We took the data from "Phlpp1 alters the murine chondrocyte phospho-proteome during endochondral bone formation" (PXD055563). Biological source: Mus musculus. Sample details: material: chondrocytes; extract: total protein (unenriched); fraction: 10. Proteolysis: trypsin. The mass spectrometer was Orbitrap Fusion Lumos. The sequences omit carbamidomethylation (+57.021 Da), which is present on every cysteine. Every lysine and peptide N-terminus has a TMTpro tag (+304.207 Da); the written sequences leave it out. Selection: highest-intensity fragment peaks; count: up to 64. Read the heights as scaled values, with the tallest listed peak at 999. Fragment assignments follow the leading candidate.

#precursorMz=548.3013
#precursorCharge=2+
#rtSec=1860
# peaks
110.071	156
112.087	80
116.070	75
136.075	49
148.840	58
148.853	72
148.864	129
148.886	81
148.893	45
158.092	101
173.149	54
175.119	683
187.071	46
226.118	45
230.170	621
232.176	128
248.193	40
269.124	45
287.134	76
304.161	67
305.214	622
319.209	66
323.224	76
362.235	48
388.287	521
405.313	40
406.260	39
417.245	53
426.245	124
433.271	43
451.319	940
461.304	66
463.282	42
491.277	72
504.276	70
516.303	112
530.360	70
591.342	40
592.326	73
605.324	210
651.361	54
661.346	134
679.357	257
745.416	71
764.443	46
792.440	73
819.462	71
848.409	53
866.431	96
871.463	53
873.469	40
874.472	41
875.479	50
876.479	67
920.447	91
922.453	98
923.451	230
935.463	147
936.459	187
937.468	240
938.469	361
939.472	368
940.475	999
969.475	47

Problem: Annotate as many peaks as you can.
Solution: y1 175.119, y2 304.161, y3 417.245, y4 504.276, y5 605.324, b1 362.235, b2 491.277, b3 592.326, b4 679.357, b5 792.440, y1-17 158.092, y2-17 287.134, b4-18 661.346, a2 463.282, a4 651.361, a5 764.443, imm R-17 112.087, tag ion 305.214

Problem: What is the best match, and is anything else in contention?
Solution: GETSIER (99%)

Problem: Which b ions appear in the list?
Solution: b1, b2, b3, b4 and b5.

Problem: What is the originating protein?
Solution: Palmitoyltransferase ZDHHC16 (Zdhhc16, Q9ESG8), residues 279 to 285.